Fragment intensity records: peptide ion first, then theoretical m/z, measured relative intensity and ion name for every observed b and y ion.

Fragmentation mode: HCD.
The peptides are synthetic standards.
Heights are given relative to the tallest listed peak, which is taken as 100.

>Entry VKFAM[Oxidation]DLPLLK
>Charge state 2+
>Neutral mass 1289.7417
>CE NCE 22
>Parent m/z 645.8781
147.11 = 18.0 (y1)
228.17 = 49.0 (b2)
260.20 = 13.0 (y2)
373.28 = 2.0 (y3)
375.24 = 10.0 (b3)
446.28 = 6.0 (b4)
459.74 = 4.0 (b8²⁺)
470.33 = 29.0 (y4)
516.28 = 4.0 (b9²⁺)
532.30 = 13.0 (y9²⁺)
572.83 = 5.0 (b10²⁺)
583.42 = 29.0 (y5)
593.31 = 3.0 (b5)
596.34 = 36.0 (y10²⁺)
698.44 = 10.0 (y6)
708.34 = 22.0 (b6)
821.42 = 21.0 (b7)
845.48 = 12.0 (y7)
916.52 = 25.0 (y8)
918.48 = 2.0 (b8)
1031.56 = 19.0 (b9)
1063.59 = 100.0 (y9)
1144.64 = 21.0 (b10)

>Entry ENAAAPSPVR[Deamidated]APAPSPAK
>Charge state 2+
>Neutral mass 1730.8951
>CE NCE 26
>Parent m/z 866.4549
244.09 = 5.0 (b2)
315.13 = 16.0 (b3)
315.20 = 6.0 (y3)
386.17 = 25.0 (b4)
457.20 = 43.0 (b5)
499.29 = 9.0 (y5)
546.31 = 9.0 (y11²⁺)
554.26 = 1.0 (b6)
589.83 = 1.0 (y12²⁺)
638.36 = 58.0 (y13²⁺)
641.29 = 4.0 (b7)
667.38 = 17.0 (y7)
673.88 = 26.0 (y14²⁺)
709.39 = 4.0 (y15²⁺)
738.41 = 11.0 (y8)
744.91 = 3.0 (y16²⁺)
837.41 = 2.0 (b9)
895.50 = 5.0 (y9)
994.50 = 1.0 (b10)
1065.53 = 2.0 (b11)
1091.62 = 17.0 (y11)
1178.65 = 4.0 (y12)
1275.71 = 100.0 (y13)
1346.74 = 11.0 (y14)
1417.78 = 3.0 (y15)

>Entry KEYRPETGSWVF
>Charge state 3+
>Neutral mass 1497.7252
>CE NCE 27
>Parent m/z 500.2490
166.09 = 96.0 (y1)
265.15 = 7.0 (y2)
421.21 = 2.0 (b3)
481.24 = 2.0 (b8²⁺)
524.76 = 21.0 (b9²⁺)
577.31 = 3.0 (b4)
595.29 = 10.0 (y5)
617.80 = 100.0 (b10²⁺)
667.33 = 44.0 (b11²⁺)
803.40 = 2.0 (b6)
904.45 = 1.0 (b7)
961.47 = 2.0 (b8)
1048.51 = 12.0 (b9)
1234.59 = 11.0 (b10)

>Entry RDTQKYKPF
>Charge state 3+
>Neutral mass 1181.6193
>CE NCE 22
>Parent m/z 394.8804
263.14 = 83.3 (y2)
272.14 = 83.3 (b2)
373.18 = 33.3 (b3)
456.25 = 100.0 (y7²⁺)
460.75 = 66.7 (b7²⁺)
501.24 = 66.7 (b4)
509.28 = 33.3 (b8²⁺)
554.30 = 83.3 (y4)
682.39 = 50.0 (y5)

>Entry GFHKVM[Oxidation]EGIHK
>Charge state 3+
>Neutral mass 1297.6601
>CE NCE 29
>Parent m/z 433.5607
147.11 = 100.0 (y1)
235.63 = 9.0 (b4²⁺)
284.17 = 47.0 (y2)
285.16 = 6.0 (b5²⁺)
342.16 = 31.0 (b3)
415.22 = 25.0 (y7²⁺)
454.28 = 12.0 (y4)
470.25 = 79.0 (b4)
576.78 = 61.0 (b10²⁺)
583.32 = 35.0 (y5)
730.36 = 37.0 (y6)
829.42 = 29.0 (y7)
1015.50 = 26.0 (b9)

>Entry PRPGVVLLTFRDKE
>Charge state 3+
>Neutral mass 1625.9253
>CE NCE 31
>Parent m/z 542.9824
148.06 = 47.0 (y1)
254.16 = 17.0 (b2)
276.16 = 7.0 (y2)
303.69 = 31.0 (b6²⁺)
360.23 = 38.0 (b7²⁺)
391.18 = 2.0 (y3)
398.20 = 15.0 (y6²⁺)
408.24 = 2.0 (b4)
416.77 = 6.0 (b8²⁺)
454.75 = 22.0 (y7²⁺)
467.30 = 7.0 (b9²⁺)
507.30 = 57.0 (b5)
511.29 = 15.0 (y8²⁺)
547.28 = 11.0 (y4)
606.37 = 100.0 (b6)
618.88 = 3.0 (b11²⁺)
676.40 = 17.0 (b12²⁺)
687.39 = 9.0 (y12²⁺)
694.35 = 30.0 (y5)
719.46 = 72.0 (b7)
740.44 = 25.0 (b13²⁺)
795.40 = 96.0 (y6)
832.54 = 10.0 (b8)
908.48 = 49.0 (y7)
1021.57 = 17.0 (y8)

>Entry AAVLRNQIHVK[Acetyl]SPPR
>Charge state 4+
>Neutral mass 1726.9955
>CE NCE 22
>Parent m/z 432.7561
143.08 = 7.0 (b2)
242.15 = 1.0 (b3)
363.22 = 1.0 (y6²⁺)
431.75 = 1.0 (y7²⁺)
456.26 = 2.0 (y4)
458.60 = 2.0 (y11³⁺)
496.29 = 23.0 (y12³⁺)
529.31 = 100.0 (y13³⁺)
552.99 = 41.0 (y14³⁺)
609.34 = 1.0 (y10²⁺)
626.36 = 1.0 (y5)
725.43 = 1.0 (y6)

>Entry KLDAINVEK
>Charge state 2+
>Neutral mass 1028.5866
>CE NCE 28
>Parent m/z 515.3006
147.11 = 24.0 (y1)
242.19 = 10.0 (b2)
276.16 = 13.0 (y2)
357.21 = 9.0 (b3)
375.22 = 7.0 (y3)
428.25 = 3.0 (b4)
489.27 = 14.0 (y4)
541.33 = 6.0 (b5)
602.35 = 9.0 (y5)
655.38 = 11.0 (b6)
673.39 = 22.0 (y6)
754.45 = 19.0 (b7)
788.41 = 100.0 (y7)
883.49 = 19.0 (b8)
901.50 = 85.0 (y8)

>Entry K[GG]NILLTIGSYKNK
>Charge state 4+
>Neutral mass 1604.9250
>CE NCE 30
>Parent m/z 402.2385
147.11 = 24.0 (y1)
261.16 = 13.0 (y2)
348.69 = 7.0 (y6²⁺)
357.19 = 28.0 (b2)
389.25 = 10.0 (y3)
405.23 = 23.0 (y7²⁺)
455.75 = 31.0 (y8²⁺)
470.27 = 78.0 (b3)
512.30 = 33.0 (y9²⁺)
552.31 = 8.0 (y4)
568.84 = 7.0 (y10²⁺)
583.36 = 8.0 (b4)
639.35 = 12.0 (y5)
696.37 = 100.0 (y6)
809.45 = 34.0 (y7)
910.50 = 30.0 (y8)

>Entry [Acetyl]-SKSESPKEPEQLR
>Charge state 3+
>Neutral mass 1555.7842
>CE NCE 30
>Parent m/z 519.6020
175.12 = 7.0 (y1)
258.14 = 3.0 (b2)
288.20 = 4.0 (y2)
321.68 = 37.0 (y5²⁺)
345.18 = 4.0 (b3)
393.70 = 5.0 (b7²⁺)
416.26 = 11.0 (y3)
450.25 = 3.0 (y7²⁺)
458.22 = 17.0 (b8²⁺)
474.22 = 4.0 (b4)
498.78 = 17.0 (y8²⁺)
542.29 = 15.0 (y9²⁺)
545.30 = 10.0 (y4)
561.25 = 9.0 (b5)
571.27 = 3.0 (b10²⁺)
606.81 = 6.0 (y10²⁺)
642.36 = 100.0 (y5)
650.33 = 48.0 (y11²⁺)
658.30 = 13.0 (b6)
714.38 = 8.0 (y12²⁺)
771.40 = 23.0 (y6)
786.40 = 7.0 (b7)
899.49 = 4.0 (y7)
915.44 = 4.0 (b8)
996.55 = 4.0 (y8)
1083.58 = 1.0 (y9)